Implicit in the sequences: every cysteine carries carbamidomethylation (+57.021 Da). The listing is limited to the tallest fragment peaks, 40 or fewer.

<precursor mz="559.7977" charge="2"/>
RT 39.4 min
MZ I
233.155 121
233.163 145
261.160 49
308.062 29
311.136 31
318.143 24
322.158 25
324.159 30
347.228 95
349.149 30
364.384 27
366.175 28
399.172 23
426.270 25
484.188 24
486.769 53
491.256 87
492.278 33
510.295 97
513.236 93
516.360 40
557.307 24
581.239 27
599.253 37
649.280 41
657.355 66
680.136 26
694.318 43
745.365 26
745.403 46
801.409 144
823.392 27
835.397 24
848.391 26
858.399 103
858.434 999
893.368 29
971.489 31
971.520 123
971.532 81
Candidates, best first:
1. FLGGSFYSIK (confidence 0.99)
Modifications: none
Monoisotopic mass: 1117.5808 Da
Precursor mass error: +0.0 ppm
Share of listed intensity explained: 59%
Bond coverage: 6 of 9
Protein match: Transport permease protein (CCNA_03482, A0A0H3CBP8)
Taxon: Caulobacter vibrioides
Neutral mass: 1117.581 Da
Termini: one end was not made by the enzyme
Residues the ladder does not order: G4-S5, S8-K10
Peaks accounted for:
ion	m/z
y3	347.228
y4	510.295
y5	657.355
y7	801.409
y8	858.434
y9	971.520
b2	261.160
y4-H2O	492.278
a2	233.163
internal-GGSF	349.149

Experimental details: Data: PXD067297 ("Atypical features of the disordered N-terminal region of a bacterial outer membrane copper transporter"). Derived from Caulobacter vibrioides NA1000. Conditions of this sample: strain: NA1000; medium: PYE. The enzyme used for digestion was trypsin. Instrument of acquisition: timsTOF Pro.